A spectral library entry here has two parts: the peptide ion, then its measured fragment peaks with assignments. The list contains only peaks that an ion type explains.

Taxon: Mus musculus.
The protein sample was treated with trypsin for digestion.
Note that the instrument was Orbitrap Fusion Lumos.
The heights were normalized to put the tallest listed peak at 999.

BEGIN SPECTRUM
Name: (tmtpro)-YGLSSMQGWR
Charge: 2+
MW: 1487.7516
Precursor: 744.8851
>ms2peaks
1021.498 ... 142 (y9)
851.384 ... 113 (y7)
812.458 ... 167 (b5)
794.445 ... 121 (b5-H2O)
764.360 ... 147 (y6)
736.378 ... 94 (prec-NH3^2)
725.418 ... 104 (b4)
677.315 ... 109 (y5)
638.379 ... 197 (b3)
546.278 ... 97 (y4)
529.257 ... 132 (y4-NH3)
525.304 ... 245 (b2)
468.284 ... 220 (b1)
440.288 ... 214 (a1)
418.224 ... 176 (y3)
361.200 ... 103 (y2)
344.175 ... 146 (y2-NH3)
305.215 ... 460 (tag ion)
175.120 ... 999 (y1)
159.092 ... 472 (immonium W)
158.093 ... 304 (y1-NH3)
136.076 ... 398 (immonium Y)
112.088 ... 135 (immonium R-NH3)
104.053 ... 156 (immonium M)
101.071 ... 225 (immonium Q)
END SPECTRUM
Confidence: 0.99

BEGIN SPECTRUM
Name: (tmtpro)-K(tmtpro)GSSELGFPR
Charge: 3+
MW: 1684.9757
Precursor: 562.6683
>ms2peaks
968.594 ... 580 (b4)
949.469 ... 185 (y9)
634.391 ... 218 (b7^2)
589.353 ... 265 (y5)
476.256 ... 218 (y4)
305.215 ... 999 (tag ion)
272.174 ... 224 (y2)
255.147 ... 297 (y2-NH3)
175.120 ... 664 (y1)
158.093 ... 226 (y1-NH3)
120.082 ... 544 (immonium F)
102.056 ... 220 (immonium E)
END SPECTRUM
Confidence: 0.99

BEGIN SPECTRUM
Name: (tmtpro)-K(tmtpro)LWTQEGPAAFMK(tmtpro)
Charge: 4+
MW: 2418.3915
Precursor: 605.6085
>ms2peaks
810.479 ... 202 (b9^2)
800.468 ... 105 (y4)
774.961 ... 68 (b8^2)
729.434 ... 236 (y3)
726.431 ... 999 (b7^2)
717.430 ... 112 (b7-H2O^2)
697.921 ... 278 (b6^2)
633.399 ... 336 (b5^2)
624.392 ... 79 (b5-H2O^2)
582.364 ... 579 (y2)
569.369 ... 392 (b4^2)
560.364 ... 154 (b4-H2O^2)
518.846 ... 363 (b3^2)
451.323 ... 802 (y1)
425.806 ... 273 (b2^2)
369.264 ... 102 (b1^2)
305.216 ... 211 (tag ion)
240.136 ... 66 (int. PAA)
226.120 ... 57 (int. GPA)
169.098 ... 97 (int. PA)
159.092 ... 153 (immonium W)
155.082 ... 77 (int. GP)
141.103 ... 78 (int. PA-CO)
120.081 ... 688 (immonium F)
104.053 ... 125 (immonium M)
102.055 ... 60 (immonium E)
101.072 ... 69 (immonium Q)
END SPECTRUM
Confidence: 0.99